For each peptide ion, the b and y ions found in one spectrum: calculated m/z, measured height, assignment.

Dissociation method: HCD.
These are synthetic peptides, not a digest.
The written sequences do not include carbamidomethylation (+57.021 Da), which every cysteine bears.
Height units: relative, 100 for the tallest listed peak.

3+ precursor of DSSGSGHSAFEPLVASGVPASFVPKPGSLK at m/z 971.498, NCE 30
BEGIN PEAKS
147.113 3.11 (y1)
203.066 1.26 (b2)
260.197 1.04 (y2)
315.203 0.99 (y6++)
404.250 1.36 (y4)
467.188 0.81 (b10++)
501.303 28.47 (y5)
530.313 5.33 (y10++)
531.710 7.22 (b11++)
565.832 2.68 (y11++)
580.236 42.19 (b12++)
614.358 64.70 (y12++)
628.232 5.53 (b7)
629.398 2.07 (y6)
636.778 37.35 (b13++)
663.893 3.07 (y13++)
686.312 41.80 (b14++)
715.264 4.30 (b8)
721.831 18.37 (b15++)
726.451 63.28 (y7)
735.919 1.87 (y15++)
765.347 2.30 (b16++)
786.301 6.38 (b9)
793.858 4.51 (b17++)
825.519 9.06 (y8)
843.392 1.63 (b18++)
933.370 12.99 (b10)
1059.620 10.73 (y10)
1062.412 43.33 (b11)
1099.615 3.96 (y22++)
1227.710 100.00 (y12)
1272.549 23.60 (b13)
1326.778 2.13 (y13)
1371.618 9.23 (b14)
1383.799 4.65 (y14)
1442.655 4.68 (b15)
1470.832 5.97 (y15)
1541.869 4.84 (y16)
1586.708 6.57 (b17)
1685.777 9.50 (b18)
END PEAKS

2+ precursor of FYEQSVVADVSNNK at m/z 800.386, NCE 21
BEGIN PEAKS
147.113 2.76 (y1)
261.156 4.14 (y2)
311.139 24.99 (b2)
375.199 9.91 (y3)
440.182 20.12 (b3)
462.231 32.89 (y4)
561.299 12.88 (y5)
568.240 21.20 (b4)
580.799 3.80 (y11++)
645.320 19.34 (y12++)
655.272 15.33 (b5)
676.326 28.15 (y6)
726.852 5.64 (y13++)
747.363 64.84 (y7)
754.341 26.66 (b6)
846.432 100.00 (y8)
853.409 18.15 (b7)
924.446 7.42 (b8)
945.500 28.17 (y9)
1032.532 38.84 (y10)
1039.473 5.71 (b9)
1138.542 8.04 (b10)
1160.591 19.10 (y11)
1225.573 2.74 (b11)
1289.633 17.48 (y12)
1339.616 0.55 (b12)
1453.659 0.44 (b13)
END PEAKS

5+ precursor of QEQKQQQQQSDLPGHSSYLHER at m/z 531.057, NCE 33
BEGIN PEAKS
175.119 11.85 (y1)
221.114 4.65 (y3++)
258.108 3.87 (b2)
277.656 2.88 (y4++)
304.162 8.84 (y2)
343.502 6.80 (y8+++)
359.188 2.46 (y5++)
385.693 3.17 (b6++)
394.860 49.80 (y10+++)
432.555 9.38 (y11+++)
441.220 25.02 (y3)
446.220 9.01 (y7++)
499.908 3.04 (y13+++)
513.752 6.82 (b8++)
514.749 29.59 (y8++)
543.260 17.61 (y9++)
554.305 7.91 (y4)
577.781 5.20 (b9++)
591.786 100.00 (y10++)
642.321 6.83 (b5)
648.328 14.23 (y11++)
705.842 8.39 (y12++)
717.368 10.36 (y5)
749.358 10.93 (y13++)
804.400 14.71 (y6)
891.432 27.29 (y7)
END PEAKS

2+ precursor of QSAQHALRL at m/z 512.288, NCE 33
BEGIN PEAKS
132.102 19.02 (y1)
287.135 22.22 (b3)
288.203 32.08 (y2)
305.195 32.10 (y5++)
401.287 23.46 (y3)
446.741 72.85 (b8++)
448.259 25.54 (y8++)
472.324 76.76 (y4)
609.383 100.00 (y5)
737.442 23.62 (y6)
808.479 67.09 (y7)
END PEAKS

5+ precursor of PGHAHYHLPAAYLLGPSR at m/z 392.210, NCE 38
BEGIN PEAKS
155.081 11.41 (b2)
175.119 30.08 (y1)
180.106 20.10 (y3++)
208.616 4.83 (y4++)
262.151 37.96 (y2)
292.140 6.85 (b3)
359.204 36.30 (y3)
363.178 8.63 (b4)
400.683 52.49 (b7++)
416.225 100.00 (y4)
457.225 55.81 (b8++)
500.236 12.32 (b5)
505.751 16.80 (b9++)
529.309 18.27 (y5)
541.270 36.45 (b10++)
576.789 13.50 (b11++)
663.300 14.89 (b6)
800.359 33.47 (b7)
913.443 33.76 (b8)
1152.570 3.44 (b11)
END PEAKS

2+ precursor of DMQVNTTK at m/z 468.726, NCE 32
BEGIN PEAKS
147.113 35.74 (y1)
247.075 27.66 (b2)
248.160 21.90 (y2)
349.208 33.57 (y3)
375.133 25.37 (b3)
463.251 49.10 (y4)
562.320 84.13 (y5)
690.378 100.00 (y6)
END PEAKS

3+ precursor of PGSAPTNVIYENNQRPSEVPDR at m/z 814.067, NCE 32
BEGIN PEAKS
155.081 14.15 (b2)
175.119 22.46 (y1)
242.114 25.68 (b3)
313.151 23.61 (b4)
387.199 7.57 (y3)
486.267 10.55 (y4)
599.302 1.50 (y10++)
625.294 1.33 (b7)
656.324 10.85 (y11++)
720.845 5.11 (y12++)
724.362 3.61 (b8)
799.394 13.49 (y7)
802.377 21.69 (y13++)
858.919 38.79 (y14++)
908.453 14.10 (y15++)
965.474 14.95 (y16++)
1000.510 1.50 (b10)
1015.998 16.15 (y17++)
1064.525 100.00 (y18++)
1100.043 5.73 (y19++)
1143.559 8.49 (y20++)
1172.070 22.58 (y21++)
1954.925 2.76 (b18)
END PEAKS

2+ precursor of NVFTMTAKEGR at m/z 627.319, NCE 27
BEGIN PEAKS
175.119 3.30 (y1)
214.119 47.83 (b2)
232.140 13.99 (y2)
361.183 20.63 (y3)
361.187 20.63 (b3)
447.229 10.62 (y8++)
447.231 10.62 (b8++)
462.235 13.93 (b4)
489.278 5.56 (y4)
511.752 5.06 (b9++)
520.763 100.00 (y9++)
560.315 12.77 (y5)
570.298 13.07 (y10++)
661.363 33.23 (y6)
792.403 31.52 (y7)
893.451 63.38 (y8)
893.455 63.38 (b8)
1022.498 11.35 (b9)
1040.519 94.38 (y9)
END PEAKS

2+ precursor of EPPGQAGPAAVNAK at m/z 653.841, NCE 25
BEGIN PEAKS
147.113 2.11 (y1)
218.150 2.10 (y2)
227.103 13.01 (b2)
332.193 3.96 (y3)
431.261 2.99 (y4)
463.756 1.56 (y10++)
502.298 1.75 (y5)
509.235 1.96 (b5)
540.793 100.00 (y12++)
580.273 3.47 (b6)
589.320 2.76 (y13++)
670.388 6.43 (y7)
727.410 15.37 (y8)
798.447 13.79 (y9)
876.421 2.01 (b10)
926.505 1.52 (y10)
975.489 1.48 (b11)
983.527 2.54 (y11)
1080.580 16.96 (y12)
END PEAKS

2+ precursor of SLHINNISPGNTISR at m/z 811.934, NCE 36
BEGIN PEAKS
175.119 27.91 (y1)
338.182 100.00 (b3)
744.400 50.93 (y7)
831.432 34.57 (y8)
944.516 19.29 (y9)
1058.559 18.23 (y10)
1172.602 95.70 (y11)
1285.686 35.38 (y12)
END PEAKS

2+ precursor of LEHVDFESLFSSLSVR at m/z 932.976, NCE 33
BEGIN PEAKS
175.119 18.77 (y1)
274.187 2.81 (y2)
361.219 6.06 (y3)
380.193 100.00 (b3)
479.261 21.14 (b4)
561.336 6.41 (y5)
594.288 22.94 (b5)
648.367 16.13 (y6)
741.357 10.80 (b6)
795.436 23.66 (y7)
811.912 52.05 (y14++)
870.399 11.18 (b7)
876.434 3.48 (y15++)
908.520 11.95 (y8)
957.431 4.90 (b8)
995.552 34.64 (y9)
1070.515 4.88 (b9)
1124.595 30.62 (y10)
1271.663 35.08 (y11)
1386.690 89.94 (y12)
1485.758 42.04 (y13)
1622.817 3.91 (y14)
END PEAKS

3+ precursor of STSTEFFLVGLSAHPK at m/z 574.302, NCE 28
BEGIN PEAKS
147.113 14.22 (y1)
189.087 36.84 (b2)
191.116 6.95 (y3++)
244.166 22.42 (y2)
355.203 11.59 (y7++)
381.224 6.13 (y3)
404.737 14.18 (y8++)
452.262 8.94 (y4)
534.814 6.52 (y10++)
539.294 34.35 (y5)
608.348 7.96 (y11++)
652.378 13.60 (y6)
672.869 12.07 (y12++)
709.399 100.00 (y7)
723.393 19.79 (y13++)
766.909 55.62 (y14++)
787.896 5.33 (b15++)
800.346 5.91 (b7)
808.468 38.67 (y8)
817.433 5.94 (y15++)
921.552 14.11 (y9)
1068.620 5.10 (y10)
END PEAKS

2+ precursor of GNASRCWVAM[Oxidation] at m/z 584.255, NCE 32
BEGIN PEAKS
166.053 100.00 (y1)
172.072 15.38 (b2)
237.090 95.95 (y2)
243.109 3.55 (b3)
330.141 0.51 (b4)
336.159 4.66 (y3)
416.680 2.25 (b7++)
466.214 2.23 (b8++)
486.242 8.14 (b5)
501.732 0.92 (b9++)
522.238 0.53 (y4)
646.273 9.67 (b6)
832.352 32.50 (b7)
838.370 3.16 (y6)
925.402 9.40 (y7)
931.420 60.16 (b8)
996.439 6.48 (y8)
1002.457 35.72 (b9)
END PEAKS